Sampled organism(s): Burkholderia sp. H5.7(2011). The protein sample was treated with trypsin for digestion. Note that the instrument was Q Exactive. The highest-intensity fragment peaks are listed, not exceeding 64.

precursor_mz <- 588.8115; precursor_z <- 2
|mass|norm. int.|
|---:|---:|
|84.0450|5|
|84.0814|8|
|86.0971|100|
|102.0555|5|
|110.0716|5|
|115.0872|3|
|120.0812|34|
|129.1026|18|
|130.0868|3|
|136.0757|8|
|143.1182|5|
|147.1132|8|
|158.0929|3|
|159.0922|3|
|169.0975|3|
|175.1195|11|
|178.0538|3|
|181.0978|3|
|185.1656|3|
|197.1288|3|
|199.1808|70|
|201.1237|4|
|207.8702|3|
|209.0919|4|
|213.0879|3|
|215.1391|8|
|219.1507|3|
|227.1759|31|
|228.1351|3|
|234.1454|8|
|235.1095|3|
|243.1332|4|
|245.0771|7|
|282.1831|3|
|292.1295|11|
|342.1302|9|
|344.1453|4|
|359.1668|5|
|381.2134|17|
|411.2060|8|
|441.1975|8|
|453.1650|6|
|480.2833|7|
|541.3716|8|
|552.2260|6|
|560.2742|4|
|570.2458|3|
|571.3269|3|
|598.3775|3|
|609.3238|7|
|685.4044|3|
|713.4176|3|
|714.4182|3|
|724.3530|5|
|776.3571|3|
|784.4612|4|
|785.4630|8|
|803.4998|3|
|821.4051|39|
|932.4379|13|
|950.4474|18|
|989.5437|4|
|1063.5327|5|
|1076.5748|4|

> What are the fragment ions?
84.0450: E-H2O immonium
84.0814: K-NH3 immonium
86.0971: L/I immonium
102.0555: E immonium
120.0812: F immonium
129.1026: y1-H2O
130.0868: y1-NH3
147.1132: y1
199.1808: a2
213.0879: internal PD
215.1391: internal IE-CO
227.1759: b2
234.1454: y2
235.1095: internal FS
243.1332: internal IE
245.0771: internal DE
342.1302: internal EPD
344.1453: internal DEV
381.2134: y3
411.2060: y7^2+
441.1975: internal PDEV
480.2833: y4
609.3238: y5
724.3530: y6
821.4051: y7
932.4379: y8-H2O
950.4474: y8
1063.5327: y9

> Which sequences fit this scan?
1) IIEPDEVFSK: 99%